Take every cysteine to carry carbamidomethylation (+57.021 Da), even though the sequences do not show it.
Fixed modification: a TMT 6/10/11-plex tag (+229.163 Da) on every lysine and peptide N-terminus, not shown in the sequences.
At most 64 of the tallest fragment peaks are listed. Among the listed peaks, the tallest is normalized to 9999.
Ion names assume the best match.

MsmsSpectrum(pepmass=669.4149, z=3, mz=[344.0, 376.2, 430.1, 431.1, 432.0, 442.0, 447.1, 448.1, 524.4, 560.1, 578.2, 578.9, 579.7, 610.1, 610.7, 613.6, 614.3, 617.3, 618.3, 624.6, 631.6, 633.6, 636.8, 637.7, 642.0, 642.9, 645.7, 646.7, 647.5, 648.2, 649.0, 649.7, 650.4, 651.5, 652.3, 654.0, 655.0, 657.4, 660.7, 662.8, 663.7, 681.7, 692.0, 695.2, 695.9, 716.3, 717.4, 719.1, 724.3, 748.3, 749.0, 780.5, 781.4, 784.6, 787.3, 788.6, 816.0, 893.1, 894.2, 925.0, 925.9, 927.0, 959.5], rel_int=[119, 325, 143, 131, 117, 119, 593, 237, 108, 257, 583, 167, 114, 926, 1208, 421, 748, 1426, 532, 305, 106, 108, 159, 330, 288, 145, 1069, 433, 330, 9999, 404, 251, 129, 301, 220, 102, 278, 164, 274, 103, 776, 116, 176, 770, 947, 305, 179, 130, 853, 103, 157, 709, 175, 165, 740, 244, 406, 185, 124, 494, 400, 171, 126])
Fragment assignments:
y1 376.2
y2 447.1
y4 617.3
y5 716.3
y6 787.3
y11++ 660.7
b7++ 610.7
b8++ 645.7
b10++ 724.3
b11++ 780.5
b12++ 816.0
y2 iso1 448.1
y4 iso1 618.3
y5 iso1 717.4
Proposed peptides:
1. VKM(ox)LTGDAVGIAK 0.99
Modified residues: oxidation on M3
Calculated mass: 2005.2214 Da
Precursor mass error: +0.7 ppm
Explained intensity: 27%
Cleavages seen: 7 of 12
Protein: Plasma membrane ATPase 1 (PMA1, P05030)
Position in protein: 554-566
Species: Saccharomyces cerevisiae
Measured neutral mass: 2005.223 Da

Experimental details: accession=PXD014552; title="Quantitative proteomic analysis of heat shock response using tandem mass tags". The specimen is from Saccharomyces cerevisiae. Reduction (TCEP), alkylation (iodoacetamide), chloroform-methanol cleanup, trypsin digestion, Sep-Pak desalting, TMT 2-plex labelling, basic-pH C18 fractionation into super-fractions, nano-LC C18 on Orbitrap Fusion/Lumos with CID MS2 ion trap and SPS-HCD MS3 (multinotch). Recorded for this sample: run type: fraction series; method: TMT 2-plex, multinotch SPS-MS3, Orbitrap Fusion; fraction: fraction 5. Fragments were measured at unit resolution, so match them within 0.5 m/z.